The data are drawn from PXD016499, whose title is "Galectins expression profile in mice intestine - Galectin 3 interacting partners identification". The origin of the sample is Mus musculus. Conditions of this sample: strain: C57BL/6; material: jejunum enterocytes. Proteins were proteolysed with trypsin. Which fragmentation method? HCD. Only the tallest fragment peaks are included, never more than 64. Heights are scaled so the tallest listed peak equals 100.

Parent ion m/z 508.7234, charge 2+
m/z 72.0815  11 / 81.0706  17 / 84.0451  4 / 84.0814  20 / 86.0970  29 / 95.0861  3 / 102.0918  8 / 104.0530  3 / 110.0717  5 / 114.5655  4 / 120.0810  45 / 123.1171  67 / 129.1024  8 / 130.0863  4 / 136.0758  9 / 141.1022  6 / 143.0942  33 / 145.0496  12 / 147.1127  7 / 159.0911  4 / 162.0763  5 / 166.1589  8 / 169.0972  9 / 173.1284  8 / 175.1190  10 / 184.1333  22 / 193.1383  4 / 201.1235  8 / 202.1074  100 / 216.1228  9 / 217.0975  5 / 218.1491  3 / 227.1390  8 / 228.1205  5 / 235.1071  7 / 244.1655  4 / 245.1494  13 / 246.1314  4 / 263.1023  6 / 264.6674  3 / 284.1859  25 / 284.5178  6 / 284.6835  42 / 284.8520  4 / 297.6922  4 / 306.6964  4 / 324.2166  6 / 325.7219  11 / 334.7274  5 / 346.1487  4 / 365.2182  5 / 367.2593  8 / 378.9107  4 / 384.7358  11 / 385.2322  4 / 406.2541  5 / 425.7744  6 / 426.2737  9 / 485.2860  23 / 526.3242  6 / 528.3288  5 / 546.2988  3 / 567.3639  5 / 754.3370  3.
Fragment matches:
y(1)	147.1127
y(2)	218.1491
y(3)	365.2182
y(6)	754.3370
b(2)	263.1023
y(1)-18	129.1024
y(1)-17	130.0863
y(2)-17	201.1235
a(2)	235.1071
Imm-E-18	84.0451
Imm-K-17	84.0814
Imm-M	104.0530
Imm-F	120.0810
Sequence: FDMEEFAK
Probability: 0.35
Neutral mass: 1015.432 Da